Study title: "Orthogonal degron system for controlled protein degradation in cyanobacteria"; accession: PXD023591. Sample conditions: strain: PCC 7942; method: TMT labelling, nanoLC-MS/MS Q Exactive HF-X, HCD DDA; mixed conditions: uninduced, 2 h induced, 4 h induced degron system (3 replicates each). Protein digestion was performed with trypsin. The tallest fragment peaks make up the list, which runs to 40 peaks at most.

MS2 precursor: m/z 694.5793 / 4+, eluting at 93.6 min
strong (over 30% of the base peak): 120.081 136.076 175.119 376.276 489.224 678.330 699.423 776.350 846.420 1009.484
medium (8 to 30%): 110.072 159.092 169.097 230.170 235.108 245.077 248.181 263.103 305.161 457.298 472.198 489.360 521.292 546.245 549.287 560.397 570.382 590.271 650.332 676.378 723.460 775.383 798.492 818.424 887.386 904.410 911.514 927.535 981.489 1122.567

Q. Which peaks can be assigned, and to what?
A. imm F 120.081 | imm Y 136.076 | imm W 159.092 | internal PA 169.097 | y1 175.119 | cleaved tag 230.170 | internal AY 235.108 | internal DE 245.077 | internal FD 263.103 | y4-NH3 472.198 | y4 489.224 | a3 521.292 | b3 549.287 | y5 590.271 | a4 650.332 | b4 678.330 | b5 775.383 | y6 776.350 | a6 818.424 | b6 846.420 | y7-NH3 887.386 | y7 904.410 | a7 981.489 | b7 1009.484 | b8 1122.567

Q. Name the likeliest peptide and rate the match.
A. [+229.1629]-DGFEPAYLFDEGSTIQWTPC[+57.0215]GR (prob. 99%)

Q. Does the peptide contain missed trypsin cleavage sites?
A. Missed cleavages: none.

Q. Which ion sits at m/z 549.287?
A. For m/z 549.287, the assignment is b3: the first 3 residues (DGF), charge 1+.